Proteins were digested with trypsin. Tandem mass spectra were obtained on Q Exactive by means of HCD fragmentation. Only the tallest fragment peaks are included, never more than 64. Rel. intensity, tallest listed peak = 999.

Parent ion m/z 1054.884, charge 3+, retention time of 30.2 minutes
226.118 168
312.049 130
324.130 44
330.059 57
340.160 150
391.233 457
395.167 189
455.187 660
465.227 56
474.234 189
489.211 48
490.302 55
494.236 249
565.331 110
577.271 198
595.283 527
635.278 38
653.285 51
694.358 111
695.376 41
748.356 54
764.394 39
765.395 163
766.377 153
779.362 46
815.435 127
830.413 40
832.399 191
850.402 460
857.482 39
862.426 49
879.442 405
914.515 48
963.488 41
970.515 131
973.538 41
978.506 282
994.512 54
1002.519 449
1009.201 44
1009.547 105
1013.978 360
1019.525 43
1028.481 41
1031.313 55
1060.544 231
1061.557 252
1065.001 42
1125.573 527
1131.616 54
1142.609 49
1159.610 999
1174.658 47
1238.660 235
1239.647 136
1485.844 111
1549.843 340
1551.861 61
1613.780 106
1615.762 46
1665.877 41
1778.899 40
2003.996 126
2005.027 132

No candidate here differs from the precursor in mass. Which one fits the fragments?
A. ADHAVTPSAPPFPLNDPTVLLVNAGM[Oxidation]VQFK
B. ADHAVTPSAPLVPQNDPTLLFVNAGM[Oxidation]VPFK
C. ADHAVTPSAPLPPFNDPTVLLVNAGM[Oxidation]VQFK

Which one? B, ADHAVTPSAPLVPQNDPTLLFVNAGM[Oxidation]VPFK. Tally of matched b and y ions: 7 for A, 23 for B and 8 for C.

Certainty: 0.99
Peak labels: internal PQ (226.118), b_3 (324.130), internal PQN (340.160), y_3 (391.233), b_4 (395.167), internal PQND (455.187), b_10-H2O++ (465.227), b_10++ (474.234), y_4 (490.302), b_5 (494.236), internal PSAPLV (565.331), b_6-H2O (577.271), b_6 (595.283), internal PQNDPT (653.285), y_6 (694.358), y_7 (765.395), b_8 (779.362), y_8-CH4SO (815.435), b_9-H2O (832.399), b_9 (850.402), y_8 (879.442), y_18-CH4SO++ (970.515), y_9 (978.506), y_18++ (1002.519), b_20++ (1019.525), b_11 (1060.544), y_10 (1125.573), a_12 (1131.616), b_22++ (1142.609), b_12 (1159.610), y_11-CH4SO (1174.658), y_11 (1238.660), y_14-CH4SO (1485.844), y_14 (1549.843), b_16 (1613.780), y_16 (1778.899)